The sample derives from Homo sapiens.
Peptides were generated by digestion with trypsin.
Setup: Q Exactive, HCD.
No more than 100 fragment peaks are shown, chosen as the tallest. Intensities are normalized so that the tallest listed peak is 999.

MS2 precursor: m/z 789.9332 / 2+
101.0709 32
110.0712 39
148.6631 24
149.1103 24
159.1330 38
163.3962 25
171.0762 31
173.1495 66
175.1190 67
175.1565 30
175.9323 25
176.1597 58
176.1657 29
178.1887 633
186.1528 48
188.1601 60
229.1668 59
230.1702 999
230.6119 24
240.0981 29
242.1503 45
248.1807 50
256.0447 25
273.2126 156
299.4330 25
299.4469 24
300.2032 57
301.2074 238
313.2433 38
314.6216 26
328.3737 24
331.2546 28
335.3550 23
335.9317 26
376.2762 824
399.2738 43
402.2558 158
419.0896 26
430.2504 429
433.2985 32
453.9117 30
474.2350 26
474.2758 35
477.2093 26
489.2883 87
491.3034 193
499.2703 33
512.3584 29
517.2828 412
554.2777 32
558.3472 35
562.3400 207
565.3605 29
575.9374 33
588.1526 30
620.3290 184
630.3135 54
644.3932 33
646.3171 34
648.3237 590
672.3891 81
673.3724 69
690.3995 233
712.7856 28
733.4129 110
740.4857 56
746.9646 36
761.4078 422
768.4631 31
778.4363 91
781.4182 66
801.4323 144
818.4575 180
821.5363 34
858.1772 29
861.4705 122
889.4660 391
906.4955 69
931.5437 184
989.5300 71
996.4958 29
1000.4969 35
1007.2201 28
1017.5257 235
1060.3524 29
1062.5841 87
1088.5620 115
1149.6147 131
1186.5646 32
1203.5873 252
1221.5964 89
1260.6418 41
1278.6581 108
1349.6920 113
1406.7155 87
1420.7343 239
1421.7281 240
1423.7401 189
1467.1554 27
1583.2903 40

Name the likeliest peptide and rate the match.
(tmt)-AESMLQQADK(tmt)
Estimated confidence: very high
Runners-up: n/a

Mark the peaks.
376.28 y1, 491.30 y2, 562.34 y3, 690.40 y4, 818.46 y5, 931.54 y6, 1062.58 y7, 1149.61 y8, 1278.66 y9, 301.21 b1, 430.25 b2, 517.28 b3, 648.32 b4, 761.41 b5, 889.47 b6, 1017.53 b7, 1088.56 b8, 1203.59 b9, 474.28 y2-NH3, 672.39 y4-H2O, 673.37 y4-NH3, 801.43 y5-NH3, 1260.64 y9-H2O, 499.27 b3-H2O, 630.31 b4-H2O, 1000.50 b7-NH3, 1186.56 b9-NH3, 273.21 a1, 402.26 a2, 489.29 a3, 620.33 a4, 733.41 a5, 861.47 a6, 989.53 a7, 781.42 prec-NH3²⁺, 242.15 internal LQ, 101.07 immonium Q, 230.17 intact tag

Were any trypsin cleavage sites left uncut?
No missed sites.

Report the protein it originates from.
Plastin-3 (PLS3, P13797), residues 337 to 346.

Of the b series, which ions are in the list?
b1, b2, b3, b4, b5, b6, b7, b8 and b9.

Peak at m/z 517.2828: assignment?
That's b3 at m/z 517.2828, in other words the first 3 residues (AES), charge 1+.